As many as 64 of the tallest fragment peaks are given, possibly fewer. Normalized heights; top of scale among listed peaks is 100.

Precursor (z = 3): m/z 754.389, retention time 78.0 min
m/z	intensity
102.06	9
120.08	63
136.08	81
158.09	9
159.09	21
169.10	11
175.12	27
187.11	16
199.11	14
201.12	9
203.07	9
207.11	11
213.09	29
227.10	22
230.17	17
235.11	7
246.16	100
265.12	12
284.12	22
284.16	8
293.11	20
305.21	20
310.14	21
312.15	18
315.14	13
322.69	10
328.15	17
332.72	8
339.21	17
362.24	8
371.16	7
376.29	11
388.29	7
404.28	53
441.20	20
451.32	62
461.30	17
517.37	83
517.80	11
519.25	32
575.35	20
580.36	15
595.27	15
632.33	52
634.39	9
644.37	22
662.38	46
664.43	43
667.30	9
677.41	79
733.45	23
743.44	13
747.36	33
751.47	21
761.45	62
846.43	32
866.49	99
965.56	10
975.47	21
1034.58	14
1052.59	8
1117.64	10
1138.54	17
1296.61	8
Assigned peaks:
* 102.06 = E immonium
* 120.08 = F immonium
* 136.08 = Y immonium
* 158.09 = y1-NH3
* 169.10 = int VS-H2O
* 175.12 = y1
* 187.11 = int VS
* 203.07 = int SD
* 207.11 = int FS-CO
* 235.11 = int FS
* 246.16 = y2
* 265.12 = int YE-CO
* 293.11 = int YE
* 305.21 = whole tag
* 376.29 = a1
* 404.28 = b1
* 517.37 = b2
* 519.25 = y5
* 632.33 = y6
* 664.43 = b3
* 733.45 = b4-H2O
* 747.36 = y7
* 751.47 = b4
* 846.43 = y8
* 866.49 = b5
* 965.56 = b6
* 975.47 = y9
* 1034.58 = b7-H2O
* 1052.59 = b7
* 1138.54 = y10
* 1296.61 = y12
First choice: [TMTpro]-VLFSDVSAYEVDLGTDAR [near certain]
Chemical formula: C94[13C]7H158N22[15N]2O34; Share of listed intensity explained: 58%; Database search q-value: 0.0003

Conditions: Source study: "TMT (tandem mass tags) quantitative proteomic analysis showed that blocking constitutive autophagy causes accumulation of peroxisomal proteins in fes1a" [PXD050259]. The sample was prepared from Arabidopsis thaliana. Experimental condition: material: seedlings; medium: MS solid medium. The digestion used trypsin. Recorded with HCD fragmentation (instrument: Q Exactive HF).